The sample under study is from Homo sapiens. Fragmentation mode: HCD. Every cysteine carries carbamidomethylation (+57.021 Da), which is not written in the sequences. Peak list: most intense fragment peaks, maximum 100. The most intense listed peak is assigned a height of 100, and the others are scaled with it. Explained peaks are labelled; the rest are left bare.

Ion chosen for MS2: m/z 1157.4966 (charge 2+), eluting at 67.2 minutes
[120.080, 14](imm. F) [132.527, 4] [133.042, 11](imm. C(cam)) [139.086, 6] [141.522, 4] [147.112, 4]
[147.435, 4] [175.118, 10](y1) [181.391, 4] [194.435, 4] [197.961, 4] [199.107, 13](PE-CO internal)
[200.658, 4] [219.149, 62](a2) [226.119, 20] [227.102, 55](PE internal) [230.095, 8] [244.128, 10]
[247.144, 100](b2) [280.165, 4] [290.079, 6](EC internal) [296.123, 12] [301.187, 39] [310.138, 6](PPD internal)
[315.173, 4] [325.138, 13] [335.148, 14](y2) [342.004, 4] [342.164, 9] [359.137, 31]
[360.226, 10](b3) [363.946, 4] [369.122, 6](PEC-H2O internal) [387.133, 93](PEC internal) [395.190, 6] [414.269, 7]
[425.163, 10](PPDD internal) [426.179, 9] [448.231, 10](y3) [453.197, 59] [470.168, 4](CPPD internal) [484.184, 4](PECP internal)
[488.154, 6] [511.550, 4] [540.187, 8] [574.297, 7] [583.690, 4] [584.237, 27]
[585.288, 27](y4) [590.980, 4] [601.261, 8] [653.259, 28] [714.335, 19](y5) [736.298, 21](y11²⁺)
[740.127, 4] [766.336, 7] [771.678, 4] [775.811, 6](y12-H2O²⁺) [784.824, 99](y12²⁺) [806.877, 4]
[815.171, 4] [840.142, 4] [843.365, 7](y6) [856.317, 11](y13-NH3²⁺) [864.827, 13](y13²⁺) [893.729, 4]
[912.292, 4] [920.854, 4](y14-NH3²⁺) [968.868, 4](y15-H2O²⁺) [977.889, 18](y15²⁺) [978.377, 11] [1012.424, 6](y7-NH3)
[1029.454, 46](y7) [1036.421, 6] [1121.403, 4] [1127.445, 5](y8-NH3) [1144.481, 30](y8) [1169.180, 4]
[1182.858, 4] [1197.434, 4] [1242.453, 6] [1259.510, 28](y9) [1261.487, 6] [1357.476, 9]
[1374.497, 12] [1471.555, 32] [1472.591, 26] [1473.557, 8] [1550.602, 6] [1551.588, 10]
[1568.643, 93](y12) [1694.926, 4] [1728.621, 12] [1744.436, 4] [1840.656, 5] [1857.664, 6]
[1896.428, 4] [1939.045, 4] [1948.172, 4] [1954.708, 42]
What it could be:
  VFIPECPPDDDWEEHLCR [99%]
Mods: only the fixed ones; Theoretical neutral mass: 2312.9831 Da; Share of listed intensity explained: 58%; Bond coverage: 14 of 17; Source protein: ATP-dependent 6-phosphofructokinase, muscle type (PFKM, P08237); Protein positions: 228-245; Organism: Homo sapiens; Measured neutral mass: 2312.979 Da